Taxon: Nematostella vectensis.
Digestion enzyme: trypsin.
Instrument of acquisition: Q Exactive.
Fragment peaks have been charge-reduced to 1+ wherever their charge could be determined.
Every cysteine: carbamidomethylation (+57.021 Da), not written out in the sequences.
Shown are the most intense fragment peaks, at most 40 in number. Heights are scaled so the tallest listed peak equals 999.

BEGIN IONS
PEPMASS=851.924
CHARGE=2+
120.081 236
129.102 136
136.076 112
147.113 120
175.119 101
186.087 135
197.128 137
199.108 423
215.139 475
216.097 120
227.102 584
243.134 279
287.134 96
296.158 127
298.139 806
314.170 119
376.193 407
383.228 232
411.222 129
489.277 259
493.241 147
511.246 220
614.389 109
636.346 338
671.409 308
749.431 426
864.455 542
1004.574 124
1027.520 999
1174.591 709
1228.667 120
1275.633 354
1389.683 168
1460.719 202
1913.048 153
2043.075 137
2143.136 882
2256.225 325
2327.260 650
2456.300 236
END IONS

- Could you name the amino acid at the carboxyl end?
  R (arginine).

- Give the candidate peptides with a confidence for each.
  ELANTFYDLFLGGSR, confident

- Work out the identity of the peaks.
  imm F 120.081 | imm Y 136.076 | y1 175.119 | int AN 186.087 | a2 215.139 | int NT 216.097 | b2 243.134 | int ANT 287.134 | b3-H2O 296.158 | b3 314.170 | y4 376.193 | y5 489.277 | b5-H2O 511.246 | y6 636.346 | y7 749.431 | y8 864.455 | y9 1027.520 | y10 1174.591 | y11 1275.633 | y12 1389.683 | y13 1460.719

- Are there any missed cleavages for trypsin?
  The peptide contains none.

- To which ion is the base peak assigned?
  The signal at m/z 1027.520 corresponds to y9, namely the last 9 residues (YDLFLGGSR), charge 1+.

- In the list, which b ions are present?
  b2 and b3.

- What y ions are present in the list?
  y1, y4, y5, y6, y7, y8, y9, y10, y11, y12 and y13.